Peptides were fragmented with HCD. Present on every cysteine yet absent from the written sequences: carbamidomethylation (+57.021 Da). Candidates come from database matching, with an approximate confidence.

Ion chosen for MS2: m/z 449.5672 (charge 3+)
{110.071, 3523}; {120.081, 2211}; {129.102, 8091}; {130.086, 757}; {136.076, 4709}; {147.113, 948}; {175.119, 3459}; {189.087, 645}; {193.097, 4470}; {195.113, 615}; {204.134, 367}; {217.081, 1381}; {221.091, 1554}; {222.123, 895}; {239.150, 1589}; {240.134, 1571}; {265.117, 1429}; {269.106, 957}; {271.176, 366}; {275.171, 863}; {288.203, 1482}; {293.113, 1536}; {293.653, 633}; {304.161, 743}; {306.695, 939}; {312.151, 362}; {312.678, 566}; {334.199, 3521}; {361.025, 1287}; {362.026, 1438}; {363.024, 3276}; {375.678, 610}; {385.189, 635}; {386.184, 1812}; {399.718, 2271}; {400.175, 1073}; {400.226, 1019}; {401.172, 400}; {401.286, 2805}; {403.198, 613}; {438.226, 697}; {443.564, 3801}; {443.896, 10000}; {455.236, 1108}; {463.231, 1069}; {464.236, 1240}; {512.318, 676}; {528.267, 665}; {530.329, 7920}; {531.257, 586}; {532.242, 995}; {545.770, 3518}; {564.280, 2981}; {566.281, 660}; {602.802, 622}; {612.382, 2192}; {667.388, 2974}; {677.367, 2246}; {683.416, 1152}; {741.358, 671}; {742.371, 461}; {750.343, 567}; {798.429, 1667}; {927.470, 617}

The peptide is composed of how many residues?
10 amino acid residues.

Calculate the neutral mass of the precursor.
1345.680 Da; that is (m/z − 1.00728) times 3.

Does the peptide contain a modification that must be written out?
No, none to report.

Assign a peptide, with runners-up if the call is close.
{"QKYEMHELLR": "99%"}

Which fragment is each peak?
110.071 = H immonium, 120.081 = b2-H2O²⁺, 136.076 = Y immonium, 175.119 = y1, 239.150 = b2-H2O, 240.134 = b2-NH3, 265.117 = internal YE-CO, 269.106 = internal MH, 271.176 = y2-NH3, 288.203 = y2, 293.113 = internal YE, 334.199 = y5²⁺, 399.718 = y6²⁺, 401.286 = y3, 403.198 = b3-NH3, 443.564 = p-H2O³⁺, 443.896 = p-NH3³⁺, 455.236 = y7-H2O²⁺, 464.236 = y7²⁺, 512.318 = y4-H2O, 530.329 = y4, 531.257 = b4-H2O, 532.242 = b4-NH3, 545.770 = y8²⁺, 667.388 = y5, 798.429 = y6, 927.470 = y7

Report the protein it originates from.
Protein Z-dependent protease inhibitor (SERPINA10, Q9UK55), residues 344 to 353.

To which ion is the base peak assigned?
Peak at m/z 443.896, assigned p-NH3³⁺: the whole peptide after loss of ammonia.

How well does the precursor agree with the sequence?
m/z (calc) = 449.5677; error = -1.1 ppm.